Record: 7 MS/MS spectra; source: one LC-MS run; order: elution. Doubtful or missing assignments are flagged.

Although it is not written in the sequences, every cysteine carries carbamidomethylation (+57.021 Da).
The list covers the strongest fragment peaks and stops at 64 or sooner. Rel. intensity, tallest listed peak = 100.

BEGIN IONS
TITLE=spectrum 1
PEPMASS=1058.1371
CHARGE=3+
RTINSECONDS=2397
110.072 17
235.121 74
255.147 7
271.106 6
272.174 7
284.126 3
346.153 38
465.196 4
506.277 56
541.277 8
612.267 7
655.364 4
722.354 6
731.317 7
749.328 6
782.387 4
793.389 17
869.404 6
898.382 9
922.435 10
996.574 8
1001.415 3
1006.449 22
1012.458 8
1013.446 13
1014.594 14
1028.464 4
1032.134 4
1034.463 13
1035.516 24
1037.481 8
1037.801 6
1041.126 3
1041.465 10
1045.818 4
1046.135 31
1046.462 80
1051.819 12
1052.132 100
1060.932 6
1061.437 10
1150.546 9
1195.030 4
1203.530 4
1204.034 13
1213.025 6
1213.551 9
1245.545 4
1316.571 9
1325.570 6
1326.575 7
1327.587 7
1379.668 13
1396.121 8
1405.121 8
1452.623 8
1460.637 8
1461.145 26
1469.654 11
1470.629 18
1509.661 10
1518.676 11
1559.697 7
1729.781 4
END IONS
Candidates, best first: {"HPEGVNDQ(+0.98)MEERPICTQDLEATDSFPR": "favoured, 75%", "HPEGVNDQMEERPICTQ(+0.98)DLEATDSFPR": "outside chance, 10%", "HPEGVNDQMEERPICTQDLEATDSFPR isolated at M+1": "outside chance, 5%"}
Taxon: Homo sapiens; Neutral mass: 3171.389 Da
Assignments, taking the likeliest candidate:
110.07	imm. H
235.12	b2
255.15	y2-NH3
272.17	y2
284.13	int PEG
346.15	b3-H2O
506.28	y4
612.27	int PEGVND
722.35	y6
731.32	b7-H2O
749.33	b7
793.39	y7
922.44	y8
1012.46	y26+++
1035.52	y9
1052.13	precursor-H2O+++
1150.55	y10
1204.03	y20-NH3++
1325.57	b23-NH3++
1379.67	y12
1396.12	y24-H2O++
1405.12	y24++
1461.15	y25-NH3++
1469.65	y25++
1509.66	y26-NH3++

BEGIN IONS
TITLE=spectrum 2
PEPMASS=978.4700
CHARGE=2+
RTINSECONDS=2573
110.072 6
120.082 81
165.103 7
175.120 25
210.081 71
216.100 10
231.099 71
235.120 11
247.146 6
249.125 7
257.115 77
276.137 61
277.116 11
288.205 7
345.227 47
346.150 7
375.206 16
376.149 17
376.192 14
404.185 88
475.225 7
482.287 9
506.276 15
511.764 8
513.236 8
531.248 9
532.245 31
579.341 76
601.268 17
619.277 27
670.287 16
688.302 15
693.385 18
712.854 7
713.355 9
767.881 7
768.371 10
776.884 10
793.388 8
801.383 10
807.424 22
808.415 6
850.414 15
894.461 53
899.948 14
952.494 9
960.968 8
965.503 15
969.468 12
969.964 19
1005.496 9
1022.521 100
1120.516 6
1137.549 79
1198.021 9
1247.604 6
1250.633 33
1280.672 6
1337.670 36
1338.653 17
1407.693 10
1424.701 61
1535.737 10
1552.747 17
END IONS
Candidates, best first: {"(+42.01)-DVFQSSLDGASNNPHGLR": "secure, 99%"}
Mods: acetylation on the N-terminus; Theoretical neutral mass: 1954.9133 Da; Taxon: Homo sapiens; Neutral mass: 1954.925 Da
Assignments:
110.07	imm. H
120.08	imm. F
175.12	y1
216.10	int QS
235.12	int PH
247.15	int VF
257.12	b2
276.14	int FQ
288.21	y2
345.23	y3
375.21	int VFQ
376.19	a3
404.19	b3
482.29	y4
511.76	y10++
532.25	b4
579.34	y5
601.27	b5-H2O
619.28	b5
688.30	b6-H2O
693.39	y6
712.85	y14++
713.36	y14++ isotope
767.88	y15-H2O++
768.37	y15-NH3++
776.88	y15++
801.38	b7-H2O
807.42	y7
850.41	y16++
894.46	y8
899.95	y17++
965.50	y9
969.47	precursor-H2O++
969.96	precursor-NH3++
1005.50	y10-NH3
1022.52	y10
1120.52	y11-NH3
1137.55	y11
1250.63	y12
1337.67	y13
1424.70	y14
1535.74	y15-NH3
1552.75	y15

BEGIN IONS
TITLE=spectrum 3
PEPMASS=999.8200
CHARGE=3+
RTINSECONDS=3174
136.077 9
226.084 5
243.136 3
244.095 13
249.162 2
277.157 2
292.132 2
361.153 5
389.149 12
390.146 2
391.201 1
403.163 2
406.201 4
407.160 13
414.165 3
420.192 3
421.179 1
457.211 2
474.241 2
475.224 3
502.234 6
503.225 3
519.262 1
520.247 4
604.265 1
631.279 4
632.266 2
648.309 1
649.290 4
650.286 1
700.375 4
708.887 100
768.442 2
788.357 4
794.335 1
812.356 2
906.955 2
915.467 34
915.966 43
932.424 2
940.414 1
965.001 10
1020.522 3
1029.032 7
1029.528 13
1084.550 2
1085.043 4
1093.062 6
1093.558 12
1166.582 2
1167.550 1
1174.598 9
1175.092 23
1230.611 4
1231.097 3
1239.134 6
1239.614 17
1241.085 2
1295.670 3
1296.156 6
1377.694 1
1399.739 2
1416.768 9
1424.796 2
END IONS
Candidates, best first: {"ENYLEYQQ(+0.98)VPNSDPPRYQFLWGPR": "uncertain, 50%", "ENYLEYQQVPN(+0.98)SDPPRYQFLWGPR": "outside chance, 30%", "ENYLEYQ(+0.98)QVPNSDPPRYQFLWGPR": "outside chance, 10%"}
Taxon: Homo sapiens; Neutral mass: 2996.438 Da
Assignments, taking the likeliest candidate:
136.08	imm. Y
226.08	b2-H2O
243.14	int LE
244.10	b2
249.16	int YL-CO
277.16	int YL
292.13	int YQ
389.15	b3-H2O
391.20	int NYL
403.16	int EYQ-H2O
406.20	int YLE
407.16	b3
414.17	int PNSD
421.18	int EYQ
502.23	b4-H2O
503.23	b4-NH3
520.25	b4
631.28	b5-H2O
632.27	b5-NH3
649.29	b5
700.38	y11-NH3++
708.89	y11++
794.34	b6-H2O
812.36	b6
906.96	y15-NH3++
915.47	y15++
915.97	y15++ isotope
940.41	b7
965.00	y16++
1020.52	y17-H2O++
1029.53	y17++
1084.55	y18-H2O++
1085.04	y18-NH3++
1093.56	y18++
1166.58	y19-NH3++
1175.09	y19++
1230.61	y20-H2O++
1231.10	y20-NH3++
1239.61	y20++
1296.16	y21++
1377.69	y22++
1399.74	y11-NH3
1416.77	y11

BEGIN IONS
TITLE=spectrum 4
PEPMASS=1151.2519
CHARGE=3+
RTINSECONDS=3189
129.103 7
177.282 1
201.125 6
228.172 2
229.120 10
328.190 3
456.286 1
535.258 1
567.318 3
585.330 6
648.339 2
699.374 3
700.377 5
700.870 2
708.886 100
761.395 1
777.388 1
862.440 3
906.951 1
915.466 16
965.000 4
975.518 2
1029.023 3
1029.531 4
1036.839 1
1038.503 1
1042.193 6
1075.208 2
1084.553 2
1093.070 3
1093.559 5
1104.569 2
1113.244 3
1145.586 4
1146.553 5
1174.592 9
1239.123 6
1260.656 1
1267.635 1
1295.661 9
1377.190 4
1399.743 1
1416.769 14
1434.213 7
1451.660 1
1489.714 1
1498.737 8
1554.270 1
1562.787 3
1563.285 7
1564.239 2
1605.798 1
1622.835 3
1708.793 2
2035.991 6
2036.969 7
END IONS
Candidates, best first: {"DLVKENYLEYQQVPNSDPPRYQFLWGPR": "probable, 90%"}
Mods: none; Theoretical neutral mass: 3450.6997 Da; Taxon: Homo sapiens; Neutral mass: 3450.734 Da
Assignments:
201.13	a2
228.17	int VK
229.12	b2
328.19	b3
456.29	b4
535.26	int KENY
567.32	b5-H2O
585.33	b5
699.37	b6
700.38	y11-NH3++
708.89	y11++
862.44	b7
906.95	y15-NH3++
915.47	y15++
965.00	y16++
975.52	b8
1029.02	y17++
1029.53	y17++ isotope
1042.19	y25+++
1075.21	y26+++
1084.55	y18-NH3++
1093.07	y18++
1104.57	b9
1145.59	precursor-NH3+++
1174.59	y19++
1239.12	y20++
1267.64	b10
1295.66	y21++
1377.19	y22++
1399.74	y11-NH3
1416.77	y11
1434.21	y23++
1498.74	y24++
1554.27	y25-NH3++
1562.79	y25++
1563.29	y25++ isotope
1605.80	b13-NH3
1622.84	b13
2035.99	b17

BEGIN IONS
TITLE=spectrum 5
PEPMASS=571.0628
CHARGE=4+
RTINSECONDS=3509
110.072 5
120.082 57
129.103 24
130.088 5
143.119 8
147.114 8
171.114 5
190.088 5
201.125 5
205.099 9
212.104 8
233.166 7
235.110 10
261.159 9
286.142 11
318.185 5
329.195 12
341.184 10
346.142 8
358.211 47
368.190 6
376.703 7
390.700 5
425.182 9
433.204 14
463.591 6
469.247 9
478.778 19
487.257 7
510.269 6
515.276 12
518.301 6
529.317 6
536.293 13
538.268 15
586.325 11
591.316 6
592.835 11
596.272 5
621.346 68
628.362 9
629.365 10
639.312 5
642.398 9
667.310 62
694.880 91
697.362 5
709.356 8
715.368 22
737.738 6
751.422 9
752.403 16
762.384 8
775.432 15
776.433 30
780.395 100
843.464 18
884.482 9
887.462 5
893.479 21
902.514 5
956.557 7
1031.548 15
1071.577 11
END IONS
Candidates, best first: {"ASEHLELIFGLDLKEVEPNK": "secure, 99%"}
Mods: none; Theoretical neutral mass: 2280.2002 Da; Taxon: Homo sapiens; Neutral mass: 2280.222 Da
Assignments:
110.07	imm. H
120.08	imm. F
129.10	y1-H2O
130.09	y1-NH3
143.12	int GL-CO
147.11	y1
171.11	int GL
205.10	int FG
212.10	int PN
261.16	y2
286.14	int GLD
318.19	int IFG
341.18	y3-NH3
358.21	y3
390.70	b7++
425.18	b4
463.59	y12+++
469.25	y4-H2O
478.78	y8++
487.26	y4
510.27	a5
536.29	y9++
538.27	b5
586.33	y5
592.84	y10++
621.35	y11++
639.31	a6
667.31	b6
694.88	y12++
697.36	y6-H2O
715.37	y6
751.42	y13++
752.40	a7
762.38	b7-H2O
780.40	b7
843.46	y7
893.48	b8
956.56	y8
1071.58	y9

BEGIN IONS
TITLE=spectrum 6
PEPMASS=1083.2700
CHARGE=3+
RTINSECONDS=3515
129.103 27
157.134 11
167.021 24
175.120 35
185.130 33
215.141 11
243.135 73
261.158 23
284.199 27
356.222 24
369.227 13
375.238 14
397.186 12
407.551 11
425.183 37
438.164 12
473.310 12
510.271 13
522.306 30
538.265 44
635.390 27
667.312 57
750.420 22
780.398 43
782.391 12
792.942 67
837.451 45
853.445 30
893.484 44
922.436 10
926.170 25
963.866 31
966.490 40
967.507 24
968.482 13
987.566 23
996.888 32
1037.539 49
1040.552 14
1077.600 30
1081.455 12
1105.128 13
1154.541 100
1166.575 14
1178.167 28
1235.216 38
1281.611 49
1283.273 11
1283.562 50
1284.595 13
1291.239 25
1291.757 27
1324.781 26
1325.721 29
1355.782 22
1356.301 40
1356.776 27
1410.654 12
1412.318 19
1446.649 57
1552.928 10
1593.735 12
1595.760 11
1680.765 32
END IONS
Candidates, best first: {"ASEHLELIFGLDLKEVEPNKHIYVLVNK": "probable, 90%"}
Mods: none; Theoretical neutral mass: 3246.7652 Da; Taxon: Homo sapiens; Neutral mass: 3246.788 Da
Assignments:
129.10	y1-H2O
261.16	y2
356.22	int LEL
397.19	a4
425.18	b4
473.31	y4
510.27	a5
538.27	b5
667.31	b6
780.40	b7
893.48	b8
987.57	y25+++
1040.55	b9
1077.60	precursor-NH3+++
1178.17	y20++
1291.24	y22++
1324.78	y11
1355.78	y23++
1412.32	y24++

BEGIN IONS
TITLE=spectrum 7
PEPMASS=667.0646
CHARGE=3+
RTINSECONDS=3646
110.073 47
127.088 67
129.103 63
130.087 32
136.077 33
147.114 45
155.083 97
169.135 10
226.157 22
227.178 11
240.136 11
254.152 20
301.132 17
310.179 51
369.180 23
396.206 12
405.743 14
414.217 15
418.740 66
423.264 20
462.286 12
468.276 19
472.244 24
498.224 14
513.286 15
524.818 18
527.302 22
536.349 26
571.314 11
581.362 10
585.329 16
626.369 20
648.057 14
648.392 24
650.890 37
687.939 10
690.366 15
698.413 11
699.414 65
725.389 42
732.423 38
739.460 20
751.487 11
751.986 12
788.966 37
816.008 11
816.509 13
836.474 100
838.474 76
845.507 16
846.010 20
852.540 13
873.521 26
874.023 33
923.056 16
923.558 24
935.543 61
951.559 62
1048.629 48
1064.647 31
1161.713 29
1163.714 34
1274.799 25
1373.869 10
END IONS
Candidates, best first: {"GPVDEKVIILVHYLLYK": "secure, 99%"}
Mods: none; Theoretical neutral mass: 1998.1554 Da; Taxon: Homo sapiens; Neutral mass: 1998.172 Da
Assignments:
110.07	imm. H
127.09	a2
129.10	y1-H2O
130.09	y1-NH3
136.08	imm. Y
147.11	y1
155.08	b2
226.16	a3
227.18	int II
254.15	b3
301.13	int HY
310.18	y2
369.18	b4
414.22	int HYL
418.74	y6++
423.26	y3
468.28	y7++
472.24	int VDEK
498.22	b5
513.29	int LVHY
524.82	y8++
527.30	int HYLL
536.35	y4
581.36	y9++
648.06	y16+++
648.39	y16+++ isotope
650.89	b12++
699.41	y5
725.39	b7
732.42	b13++
751.49	y12++
751.99	y12++ isotope
788.97	b14++
816.01	y13++
816.51	y13++ isotope
836.47	y6
838.47	b8
845.51	b15++
846.01	b15++ isotope
873.52	y14++
874.02	y14++ isotope
923.06	y15++
923.56	a9
935.54	y7
951.56	b9
1048.63	y8
1064.65	b10
1161.71	y9
1163.71	b11
1274.80	y10
1373.87	y11

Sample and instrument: Sample from Homo sapiens. The protein sample was treated with trypsin for digestion. Fragment ions were generated by HCD.